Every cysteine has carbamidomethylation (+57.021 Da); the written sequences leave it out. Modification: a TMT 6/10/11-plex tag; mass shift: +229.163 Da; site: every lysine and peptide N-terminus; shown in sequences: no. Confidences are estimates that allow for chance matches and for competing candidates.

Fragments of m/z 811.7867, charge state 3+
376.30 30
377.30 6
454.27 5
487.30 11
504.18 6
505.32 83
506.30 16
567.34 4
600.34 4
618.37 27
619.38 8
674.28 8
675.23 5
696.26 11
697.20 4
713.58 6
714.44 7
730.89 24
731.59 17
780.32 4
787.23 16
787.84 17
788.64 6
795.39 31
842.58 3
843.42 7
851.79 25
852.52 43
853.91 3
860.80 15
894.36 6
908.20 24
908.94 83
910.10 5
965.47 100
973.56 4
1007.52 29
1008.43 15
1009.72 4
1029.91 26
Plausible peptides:
* AFM(ox)NANLPNELIELLEK (0.99)
Modifications: oxidation on M3
Elemental formula: C104[13C]8H183N23[15N]2O32S
Calculated mass: 2432.3391 Da
Precursor error: -0.3 ppm
Protein match: Clathrin heavy chain (PAPYR_10260, A0ABQ8U846)
Location: 988-1004
Residues the ladder does not order: A1-A5, P8-E10
Fragment matches:
ion	m/z
y1	376.30
y1 13C	377.30
y2-H2O or y6++	487.30
y2	505.32
y2 13C	506.30
a3	567.34
y3	618.37
y3 13C	619.38
b10++	674.28
y4-H2O	713.58
b11++	730.89
y4	731.59
b5	780.32
b12++	787.84
y5-H2O	842.58
b13++	851.79
b6	894.36
b14++	908.94
b15++	965.47
y6	973.56
b7	1007.52
b7 13C	1008.43
b16++	1029.91

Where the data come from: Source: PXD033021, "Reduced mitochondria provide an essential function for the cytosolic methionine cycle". Sample species: Paratrimastix pyriformis. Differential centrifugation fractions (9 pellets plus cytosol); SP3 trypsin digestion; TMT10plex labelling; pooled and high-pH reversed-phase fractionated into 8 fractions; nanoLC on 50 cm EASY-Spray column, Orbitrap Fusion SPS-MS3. Experimental condition: material: cells; tmt channels: differential centrifugation subcellular fractions (LOPIT). The proteins underwent trypsin digestion. Instrument used: Orbitrap Fusion. Fragmentation used: CID. Fragment tolerance: 0.5 m/z.